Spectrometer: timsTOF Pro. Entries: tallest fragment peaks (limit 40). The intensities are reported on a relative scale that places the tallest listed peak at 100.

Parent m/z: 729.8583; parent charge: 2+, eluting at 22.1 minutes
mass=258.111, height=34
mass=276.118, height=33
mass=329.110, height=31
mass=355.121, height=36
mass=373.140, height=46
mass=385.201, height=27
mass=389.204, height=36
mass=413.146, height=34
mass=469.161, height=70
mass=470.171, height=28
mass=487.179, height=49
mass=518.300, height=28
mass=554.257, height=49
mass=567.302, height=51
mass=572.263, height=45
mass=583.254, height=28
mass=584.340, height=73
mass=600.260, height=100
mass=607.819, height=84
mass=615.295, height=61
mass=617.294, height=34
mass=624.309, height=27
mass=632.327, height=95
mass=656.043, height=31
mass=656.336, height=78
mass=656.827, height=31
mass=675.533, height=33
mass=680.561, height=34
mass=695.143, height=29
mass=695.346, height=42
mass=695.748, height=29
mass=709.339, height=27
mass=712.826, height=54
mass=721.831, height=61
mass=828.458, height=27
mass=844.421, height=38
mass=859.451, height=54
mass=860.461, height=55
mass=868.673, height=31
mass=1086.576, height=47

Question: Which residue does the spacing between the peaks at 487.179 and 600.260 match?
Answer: The spacing of 113.081 matches leucine or isoleucine (L/I), whose residue mass is 113.084.

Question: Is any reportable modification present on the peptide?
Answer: The answer is no.

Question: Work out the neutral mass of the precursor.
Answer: 1457.702 Da. Working: subtract the proton mass 1.00728 from the m/z, then multiply by 2.

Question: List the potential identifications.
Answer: EDQGGIQVDKLQE, 99%

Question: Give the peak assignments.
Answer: 258.111: y2-H2O, 276.118: y2, 355.121: b3-H2O, 373.140: b3, 389.204: y3, 469.161: b5-H2O, 487.179: b5, 600.260: b6, 607.819: y11(2+), 615.295: y5-NH3, 632.327: y5, 656.336: b12(2+), 656.827: y12-NH3(2+), 859.451: y7, 860.461: y7 13C, 1086.576: y10

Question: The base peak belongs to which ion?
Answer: m/z 600.260 is assigned as b6, that is, the first 6 residues (EDQGGI), charge 1+.

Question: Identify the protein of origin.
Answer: Uncharacterized protein LOC101498325 (LOC101498325, A0A3Q7XRS6, Cicer arietinum), residues 36 to 48.